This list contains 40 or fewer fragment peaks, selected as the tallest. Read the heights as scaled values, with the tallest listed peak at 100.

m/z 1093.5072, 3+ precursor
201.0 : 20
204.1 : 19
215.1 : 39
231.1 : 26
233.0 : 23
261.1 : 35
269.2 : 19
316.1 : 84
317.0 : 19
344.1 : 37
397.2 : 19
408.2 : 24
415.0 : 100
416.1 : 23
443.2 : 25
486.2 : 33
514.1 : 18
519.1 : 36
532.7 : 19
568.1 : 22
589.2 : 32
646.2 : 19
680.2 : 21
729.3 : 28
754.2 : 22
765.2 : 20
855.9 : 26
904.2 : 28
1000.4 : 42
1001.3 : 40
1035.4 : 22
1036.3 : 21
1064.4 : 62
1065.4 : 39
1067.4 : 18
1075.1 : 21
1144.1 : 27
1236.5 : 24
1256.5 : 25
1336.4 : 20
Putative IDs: {"VDEAVLEEM[Oxidation]LPYLSQFYGNPSSM[Oxidation]HTFGGK": "fairly high, 90%"}
Taxon: Trichodesmium erythraeum
Peak annotations:
201.0 : 20 unknown
204.1 : 19 y2
215.1 : 39 b2
231.1 : 26 unknown
233.0 : 23 unknown
261.1 : 35 y3
269.2 : 19 unknown
316.1 : 84 a3
317.0 : 19 unknown
344.1 : 37 b3
397.2 : 19 b4-H2O or y7^2
408.2 : 24 y4
415.0 : 100 b4
416.1 : 23 b4 13C
443.2 : 25 b8^2
486.2 : 33 a5
514.1 : 18 b5
519.1 : 36 unknown
532.7 : 19 y10^2
568.1 : 22 unknown
589.2 : 32 unknown
646.2 : 19 y6
680.2 : 21 unknown
729.3 : 28 unknown
754.2 : 22 unknown
765.2 : 20 unknown
855.9 : 26 unknown
904.2 : 28 unknown
1000.4 : 42 unknown
1001.3 : 40 unknown
1035.4 : 22 unknown
1036.3 : 21 unknown
1064.4 : 62 y10
1065.4 : 39 y10 13C
1067.4 : 18 y19^2
1075.1 : 21 unknown
1144.1 : 27 unknown
1236.5 : 24 unknown
1256.5 : 25 unknown
1336.4 : 20 unknown

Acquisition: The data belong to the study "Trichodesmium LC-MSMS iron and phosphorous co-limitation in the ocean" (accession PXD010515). The sample under study is from Trichodesmium erythraeum IMS101. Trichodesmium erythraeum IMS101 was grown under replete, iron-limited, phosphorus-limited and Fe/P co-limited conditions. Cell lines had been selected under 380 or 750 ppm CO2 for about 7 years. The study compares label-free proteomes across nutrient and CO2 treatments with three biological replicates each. Conditions of this sample: strain: IMS101. Protease: trypsin. Analysis was carried out on Orbitrap Fusion. The fragment scans are low resolution (about ±0.5 m/z).